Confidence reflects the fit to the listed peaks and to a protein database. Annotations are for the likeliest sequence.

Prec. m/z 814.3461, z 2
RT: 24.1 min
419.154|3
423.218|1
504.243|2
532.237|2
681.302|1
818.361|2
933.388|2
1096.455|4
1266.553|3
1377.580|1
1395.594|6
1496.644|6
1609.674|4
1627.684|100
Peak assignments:
b4+: 419.154
y3+: 423.218
a5+: 504.243
b5+: 532.237
y5+: 681.302
y6+: 818.361
y7+: 933.388
y8+: 1096.455
y10+: 1266.553
y11-H2O+: 1377.580
y11+: 1395.594
y12+: 1496.644
prec+: 1627.684
Leading candidate: MTEGIYDHEEFEK 99%
PTMs: none | Formula: C71H102N16O26S | Calculated monoisotopic mass: 1626.6872 Da | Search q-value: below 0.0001 | Stretches of unproven order: F11-K13

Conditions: Digested with trypsin.